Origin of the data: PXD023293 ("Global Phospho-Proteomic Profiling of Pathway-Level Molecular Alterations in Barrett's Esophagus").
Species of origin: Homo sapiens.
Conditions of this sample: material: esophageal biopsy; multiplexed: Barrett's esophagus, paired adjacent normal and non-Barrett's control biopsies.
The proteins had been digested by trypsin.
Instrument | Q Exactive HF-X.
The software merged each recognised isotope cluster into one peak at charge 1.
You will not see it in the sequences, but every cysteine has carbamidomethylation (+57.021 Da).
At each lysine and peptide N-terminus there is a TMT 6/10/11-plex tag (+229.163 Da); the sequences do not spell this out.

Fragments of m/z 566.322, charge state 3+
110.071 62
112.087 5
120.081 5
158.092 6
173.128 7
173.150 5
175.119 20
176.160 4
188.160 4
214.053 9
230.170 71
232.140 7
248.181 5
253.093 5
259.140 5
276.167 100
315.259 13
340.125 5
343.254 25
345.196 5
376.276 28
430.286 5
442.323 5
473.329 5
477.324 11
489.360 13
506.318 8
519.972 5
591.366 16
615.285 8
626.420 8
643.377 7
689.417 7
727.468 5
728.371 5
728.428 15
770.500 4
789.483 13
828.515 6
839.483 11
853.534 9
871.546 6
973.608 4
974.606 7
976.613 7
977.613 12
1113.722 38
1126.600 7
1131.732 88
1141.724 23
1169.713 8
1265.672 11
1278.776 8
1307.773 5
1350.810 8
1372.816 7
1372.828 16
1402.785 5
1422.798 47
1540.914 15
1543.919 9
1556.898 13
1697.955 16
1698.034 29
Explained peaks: {"276.167": "y2+", "230.170": "tag ion", "110.071": "H immonium", "343.254": "b1+", "175.119": "y1+", "315.259": "a1+", "839.483": "b5-NH3+", "615.285": "y5+", "1169.713": "b8+", "1126.600": "y9+", "158.092": "y1-NH3+", "727.468": "b4+", "112.087": "R-NH3 immonium", "340.125": "internal-SHD", "728.371": "y6+", "259.140": "y2-NH3+"}
Proposed sequence: LIDREIISHDTR
Posterior probability: 0.99
PTMs: only the fixed ones | Elemental formula: C70[13C]4H126N21[15N]O23 | Calculated monoisotopic mass: 1695.9471 Da | Explained intensity: 38% | Bonds covered: 8 of 11 | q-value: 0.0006 | From protein: NADH-cytochrome b5 reductase 3 (CYB5R3, P00387) | Location: 47-58 | Organism: Homo sapiens